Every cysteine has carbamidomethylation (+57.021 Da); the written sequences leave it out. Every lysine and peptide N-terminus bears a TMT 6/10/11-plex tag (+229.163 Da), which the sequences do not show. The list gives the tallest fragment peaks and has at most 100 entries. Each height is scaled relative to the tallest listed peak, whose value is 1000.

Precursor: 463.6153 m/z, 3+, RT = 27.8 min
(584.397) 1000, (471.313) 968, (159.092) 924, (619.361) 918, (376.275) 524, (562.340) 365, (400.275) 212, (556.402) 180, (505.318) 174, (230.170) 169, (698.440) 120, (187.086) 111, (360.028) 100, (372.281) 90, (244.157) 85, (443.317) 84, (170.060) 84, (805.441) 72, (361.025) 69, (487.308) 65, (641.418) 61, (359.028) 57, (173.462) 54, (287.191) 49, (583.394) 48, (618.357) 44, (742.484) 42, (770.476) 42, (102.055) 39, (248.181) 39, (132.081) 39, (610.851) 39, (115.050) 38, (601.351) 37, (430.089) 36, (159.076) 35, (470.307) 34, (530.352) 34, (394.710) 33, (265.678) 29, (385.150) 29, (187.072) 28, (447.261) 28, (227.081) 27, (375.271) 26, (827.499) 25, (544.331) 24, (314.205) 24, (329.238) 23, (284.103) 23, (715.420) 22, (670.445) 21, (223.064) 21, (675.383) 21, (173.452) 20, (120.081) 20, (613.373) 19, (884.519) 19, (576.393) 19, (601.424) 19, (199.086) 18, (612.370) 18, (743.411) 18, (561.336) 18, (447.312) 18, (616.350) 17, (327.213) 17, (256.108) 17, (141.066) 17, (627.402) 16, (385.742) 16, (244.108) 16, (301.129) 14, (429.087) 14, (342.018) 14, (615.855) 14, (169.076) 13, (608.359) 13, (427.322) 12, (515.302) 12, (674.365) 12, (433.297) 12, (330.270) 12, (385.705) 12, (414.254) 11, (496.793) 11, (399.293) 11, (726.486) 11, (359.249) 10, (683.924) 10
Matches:
#1 GIALWGGEK (confidence 0.99)
Mods: only the fixed ones
Formula: C59[13C]8H107N13[15N]2O16
Theoretical neutral mass: 1387.8229 Da
Precursor error: +0.8 ppm
Matched intensity: 78%
Backbone bonds with an ion: 8 of 8
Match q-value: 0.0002
Protein's organism: Homo sapiens
Precursor neutral mass: 1387.824 Da
Residues whose order the peaks leave open: none
Ion assignments: 584.397 is b4, 471.313 is b3, 159.092 is immonium W, 619.361 is y4, 376.275 is y1, 562.340 is y3, 400.275 is b2, 556.402 is a4, 505.318 is y2, 230.170 is tag ion, 372.281 is a2, 244.157 is y2-H2O++, 443.317 is a3, 805.441 is y5, 487.308 is y2-H2O, 287.191 is b1, 742.484 is a5, 770.476 is b5, 102.055 is immonium E, 115.050 is int(GG), 601.351 is y4-H2O, 159.076 is int(GE-CO), 394.710 is y5-NH3++, 187.072 is int(GE), 827.499 is b6, 544.331 is y3-H2O, 884.519 is b7, 244.108 is int(WG), 301.129 is int(WGG), 359.249 is y1-NH3

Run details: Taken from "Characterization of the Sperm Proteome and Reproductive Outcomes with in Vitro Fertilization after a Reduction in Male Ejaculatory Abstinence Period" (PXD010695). The sample material stems from Homo sapiens. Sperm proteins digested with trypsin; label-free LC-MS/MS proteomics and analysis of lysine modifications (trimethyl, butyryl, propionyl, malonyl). The sample: material: sperm from semen; clinical group: normal. The digestion used trypsin. Note that the data were acquired on Orbitrap Fusion with HCD fragmentation.